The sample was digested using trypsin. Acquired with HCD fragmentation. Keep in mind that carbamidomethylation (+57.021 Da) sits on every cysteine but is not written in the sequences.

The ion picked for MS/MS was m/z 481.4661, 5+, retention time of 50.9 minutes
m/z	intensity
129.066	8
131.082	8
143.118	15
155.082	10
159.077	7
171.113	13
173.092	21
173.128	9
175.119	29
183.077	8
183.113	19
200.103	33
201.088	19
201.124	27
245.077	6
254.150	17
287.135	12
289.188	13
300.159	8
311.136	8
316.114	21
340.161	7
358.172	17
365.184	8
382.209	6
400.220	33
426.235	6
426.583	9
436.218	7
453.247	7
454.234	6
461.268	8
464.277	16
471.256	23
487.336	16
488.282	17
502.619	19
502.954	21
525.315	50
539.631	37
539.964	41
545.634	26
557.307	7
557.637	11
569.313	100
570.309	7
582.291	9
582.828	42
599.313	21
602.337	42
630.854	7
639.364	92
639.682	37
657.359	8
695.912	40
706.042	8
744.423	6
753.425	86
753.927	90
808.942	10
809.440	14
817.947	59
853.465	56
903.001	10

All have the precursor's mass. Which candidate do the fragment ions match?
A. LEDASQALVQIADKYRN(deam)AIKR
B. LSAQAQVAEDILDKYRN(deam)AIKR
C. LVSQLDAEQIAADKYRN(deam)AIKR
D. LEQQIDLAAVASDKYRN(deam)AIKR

Choice B (LSAQAQVAEDILDKYRN(deam)AIKR).

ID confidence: 0.99
Peak labels:
* 175.12 = y1
* 487.34 = y4
* 461.27 = y7 2+
* 525.32 = y8 2+
* 582.83 = y9 2+
* 639.36 = y10 2+
* 426.58 = y10 3+
* 695.91 = y11 2+
* 464.28 = y11 3+
* 753.43 = y12 2+
* 502.62 = y12 3+
* 817.95 = y13 2+
* 545.63 = y13 3+
* 853.47 = y14 2+
* 569.31 = y14 3+
* 903.00 = y15 2+
* 602.34 = y15 3+
* 201.12 = b2
* 400.22 = b4
* 471.26 = b5
* 599.31 = b6
* 630.85 = y10-NH3 2+
* 744.42 = y12-H2O 2+
* 808.94 = y13-H2O 2+
* 809.44 = y13-NH3 2+
* 183.11 = b2-H2O
* 254.15 = b3-H2O
* 382.21 = b4-H2O
* 453.25 = b5-H2O
* 454.23 = b5-NH3
* 582.29 = b6-NH3
* 173.13 = a2
* 131.08 = int(SA-CO)
* 143.12 = int(VA-CO)
* 159.08 = int(SA)
* 171.11 = int(VA)
* 173.09 = int(AE-CO)
* 183.08 = int(AE-H2O)
* 200.10 = int(AQ)
* 201.09 = int(AE)
* 245.08 = int(ED)
* 287.14 = int(SAQ)
* 316.11 = int(AED)
* 358.17 = int(SAQA)
* 502.95 = y12 3+ iso1
* 753.93 = y12 2+ iso1